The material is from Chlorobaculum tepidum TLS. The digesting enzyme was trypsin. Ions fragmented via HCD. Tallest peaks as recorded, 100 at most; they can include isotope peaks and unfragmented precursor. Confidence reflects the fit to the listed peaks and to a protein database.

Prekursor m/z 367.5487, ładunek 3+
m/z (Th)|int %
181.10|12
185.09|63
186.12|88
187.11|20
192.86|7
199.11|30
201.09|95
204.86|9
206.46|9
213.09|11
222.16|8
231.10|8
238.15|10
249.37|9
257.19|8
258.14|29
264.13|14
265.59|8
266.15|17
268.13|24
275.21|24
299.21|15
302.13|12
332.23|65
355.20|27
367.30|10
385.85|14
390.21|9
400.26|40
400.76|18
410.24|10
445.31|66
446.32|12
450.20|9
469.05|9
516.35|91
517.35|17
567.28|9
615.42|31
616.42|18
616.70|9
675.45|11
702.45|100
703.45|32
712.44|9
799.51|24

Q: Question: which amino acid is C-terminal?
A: Residue: lysine (K).

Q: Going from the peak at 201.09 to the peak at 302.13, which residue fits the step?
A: The gap amounts to 101.04; the matching residue is threonine (T) at residue mass 101.05.

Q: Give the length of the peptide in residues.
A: Number of residues: 11.

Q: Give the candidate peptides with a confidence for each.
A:
#1 AETPSVALGKK: high

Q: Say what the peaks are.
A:
ion	m/z
y2	275.21
y3	332.23
y4	445.31
y5	516.35
y6	615.42
y7	702.45
y8	799.51
y8++	400.26
b2	201.09
b3	302.13
b6-H2O	567.28
int TP-H2O	181.10
int PS	185.09
int GK	186.12
int SV	187.11
int TP	199.11
int ET-H2O	213.09
int ET	231.10
int SVA	258.14
int LGK	299.21
int PSVA	355.20
y8++ isotope	400.76
y4 isotope	446.32
y5 isotope	517.35
y6 isotope	616.42
y7 isotope	703.45

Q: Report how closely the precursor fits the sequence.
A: With a calculated m/z of 367.5485, the error comes to +0.5 ppm.

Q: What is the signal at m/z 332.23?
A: At m/z 332.23: y3, corresponding to the last 3 residues (GKK), charge 1+.

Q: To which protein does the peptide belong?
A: C-type cytochrome, putative (CT0188, Q8KFY2), residues 56 to 66.

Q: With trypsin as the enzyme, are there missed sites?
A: 1, on the C-terminal side of K10.